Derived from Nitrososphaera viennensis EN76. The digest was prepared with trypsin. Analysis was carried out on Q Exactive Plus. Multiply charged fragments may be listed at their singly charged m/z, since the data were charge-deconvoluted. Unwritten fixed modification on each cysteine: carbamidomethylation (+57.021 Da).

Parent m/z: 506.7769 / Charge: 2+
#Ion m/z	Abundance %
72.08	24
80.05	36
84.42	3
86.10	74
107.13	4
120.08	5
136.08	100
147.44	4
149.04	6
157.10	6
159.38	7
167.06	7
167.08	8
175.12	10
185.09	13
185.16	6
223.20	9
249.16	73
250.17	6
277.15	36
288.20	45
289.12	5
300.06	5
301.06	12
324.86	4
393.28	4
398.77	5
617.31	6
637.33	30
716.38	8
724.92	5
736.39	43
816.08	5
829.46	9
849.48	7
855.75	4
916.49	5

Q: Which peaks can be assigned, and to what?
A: {"175.12": "y1 +R", "288.20": "y2 +L", "637.33": "y5 +FSD", "736.39": "y6 +V", "849.48": "y7 +L", "277.15": "b2 +YL", "249.16": "a2", "72.08": "V immonium", "86.10": "L/I immonium", "120.08": "F immonium", "136.08": "Y immonium"}

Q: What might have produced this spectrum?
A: YLVFSDLR
How sure: 99%
Alternative assignments: none close

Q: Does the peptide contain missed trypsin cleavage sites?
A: Missed sites: 0.